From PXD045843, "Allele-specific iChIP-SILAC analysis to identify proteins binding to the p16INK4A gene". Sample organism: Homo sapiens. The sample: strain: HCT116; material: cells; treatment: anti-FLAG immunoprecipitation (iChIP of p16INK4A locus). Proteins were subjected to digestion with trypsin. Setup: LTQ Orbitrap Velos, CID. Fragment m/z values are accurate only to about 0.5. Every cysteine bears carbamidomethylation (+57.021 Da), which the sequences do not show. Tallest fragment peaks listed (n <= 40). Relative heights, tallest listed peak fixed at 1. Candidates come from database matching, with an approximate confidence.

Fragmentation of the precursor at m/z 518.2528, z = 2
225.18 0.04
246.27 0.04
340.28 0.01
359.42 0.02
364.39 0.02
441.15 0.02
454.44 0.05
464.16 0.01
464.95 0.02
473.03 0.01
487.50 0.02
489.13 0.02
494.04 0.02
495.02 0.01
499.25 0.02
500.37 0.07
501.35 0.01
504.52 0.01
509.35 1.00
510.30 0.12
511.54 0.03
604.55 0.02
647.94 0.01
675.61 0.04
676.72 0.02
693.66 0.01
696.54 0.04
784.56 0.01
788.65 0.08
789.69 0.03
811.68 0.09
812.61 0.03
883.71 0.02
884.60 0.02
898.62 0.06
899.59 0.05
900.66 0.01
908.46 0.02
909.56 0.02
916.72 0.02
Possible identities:
1) HSDGNLCVK[Label:13C(6)] [0.98]
Chemical formula: C35[13C]6H68N14O15S
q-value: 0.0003
Source protein: Signal recognition particle 9 kDa protein (SRP9, P49458)
Species: Homo sapiens
Fragment matches: 225.18 (b2), 509.35 (prec-H2O²⁺), 696.54 (y6), 811.68 (y7), 812.61 (y7 M+1), 898.62 (y8), 899.59 (y8 M+1)